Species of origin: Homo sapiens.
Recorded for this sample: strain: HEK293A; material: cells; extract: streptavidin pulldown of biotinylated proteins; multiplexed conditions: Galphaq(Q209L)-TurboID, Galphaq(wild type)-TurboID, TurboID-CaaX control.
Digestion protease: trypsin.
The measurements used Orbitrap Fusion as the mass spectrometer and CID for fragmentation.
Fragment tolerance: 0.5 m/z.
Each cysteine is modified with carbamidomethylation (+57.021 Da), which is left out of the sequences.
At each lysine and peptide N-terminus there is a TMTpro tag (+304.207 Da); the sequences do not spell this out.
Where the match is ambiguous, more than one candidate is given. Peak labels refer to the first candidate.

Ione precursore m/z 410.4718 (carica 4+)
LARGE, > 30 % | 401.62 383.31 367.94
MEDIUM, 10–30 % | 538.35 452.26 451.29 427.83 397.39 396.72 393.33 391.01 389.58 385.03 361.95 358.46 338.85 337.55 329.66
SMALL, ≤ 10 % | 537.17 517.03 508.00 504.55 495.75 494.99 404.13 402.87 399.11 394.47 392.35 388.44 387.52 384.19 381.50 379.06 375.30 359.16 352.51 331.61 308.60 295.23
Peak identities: 367.94 [b6^3], 393.33 [y4^2], 427.83 [b4^2], 451.29 [y1], 538.35 [y2]
Peptide matches:
1. FHQHCSSK	99%
Mods: only the fixed ones | Molecular formula: C59[13C]14H113N17[15N]4O19S | Theoretical neutral mass: 1637.8593 Da | Share of listed intensity explained: 19% | From protein: Serine/threonine-protein kinase A-Raf (ARAF, P10398) | Protein's organism: Homo sapiens | Order not fixed by the main ion series: F1-H4, C5-S6